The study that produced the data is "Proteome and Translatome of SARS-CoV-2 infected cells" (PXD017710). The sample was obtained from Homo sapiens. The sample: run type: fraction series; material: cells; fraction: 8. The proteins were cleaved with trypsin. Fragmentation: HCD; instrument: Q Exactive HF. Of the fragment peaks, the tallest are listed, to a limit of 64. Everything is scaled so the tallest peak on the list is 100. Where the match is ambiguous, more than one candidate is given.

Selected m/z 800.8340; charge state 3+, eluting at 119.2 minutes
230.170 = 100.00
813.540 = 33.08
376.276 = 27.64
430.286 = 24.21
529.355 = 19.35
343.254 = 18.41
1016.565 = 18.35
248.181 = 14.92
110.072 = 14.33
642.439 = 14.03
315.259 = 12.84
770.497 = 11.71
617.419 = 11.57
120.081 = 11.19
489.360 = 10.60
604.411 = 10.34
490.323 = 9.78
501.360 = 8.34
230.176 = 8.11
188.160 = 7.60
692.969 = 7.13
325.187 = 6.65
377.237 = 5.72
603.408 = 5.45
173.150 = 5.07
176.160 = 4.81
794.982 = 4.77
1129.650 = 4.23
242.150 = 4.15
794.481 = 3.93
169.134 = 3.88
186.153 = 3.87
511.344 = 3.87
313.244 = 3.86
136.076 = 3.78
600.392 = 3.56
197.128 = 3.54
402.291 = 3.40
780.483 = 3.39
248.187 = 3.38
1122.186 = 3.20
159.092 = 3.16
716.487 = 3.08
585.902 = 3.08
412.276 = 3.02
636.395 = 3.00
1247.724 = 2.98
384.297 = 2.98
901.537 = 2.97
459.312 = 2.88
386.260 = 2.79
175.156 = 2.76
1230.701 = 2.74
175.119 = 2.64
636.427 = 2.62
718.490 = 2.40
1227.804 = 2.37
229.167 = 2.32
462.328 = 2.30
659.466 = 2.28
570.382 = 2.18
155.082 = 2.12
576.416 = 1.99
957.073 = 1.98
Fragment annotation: 230.170 intact tag | 813.540 y(5) | 376.276 y(1) | 430.286 b(2) | 529.355 b(3) | 343.254 b(1) | 1016.565 b(7) | 642.439 b(4) | 315.259 a(1) | 770.497 b(5) | 617.419 y(3) | 489.360 y(2) | 501.360 a(3) | 692.969 y(8)++ | 325.187 int PVQ | 794.982 b(10)++ iso1 | 1129.650 b(8) | 242.150 int LQ | 794.481 b(10)++ | 169.134 int PV-CO | 511.344 b(3)-H2O | 600.392 y(3)-NH3 | 197.128 int PV | 402.291 a(2) | 716.487 y(4) | 585.902 y(6)++ | 412.276 b(2)-H2O | 901.537 b(6) | 459.312 int TK(tmt) | 1230.701 b(9) | 636.427 y(7)++
Putative IDs:
#1 (tmt)-LSVLQMDITK(tmt)PVQIK(tmt), near certain, 99%
PTMs: a TMT 6/10/11-plex tag on the N-terminus, a TMT 6/10/11-plex tag on K10 and a TMT 6/10/11-plex tag on K15 | Calculated monoisotopic mass: 2399.4794 Da | Mass error: +0.3 ppm | Matched intensity: 70% | Bonds covered: 14 of 14 | Protein match: 17-beta-hydroxysteroid dehydrogenase type 2 (HSD17B2, P37059) | Location: 132-146 | Protein's organism: Homo sapiens | Neutral mass: 2399.480 Da | Residues whose order the peaks leave open: none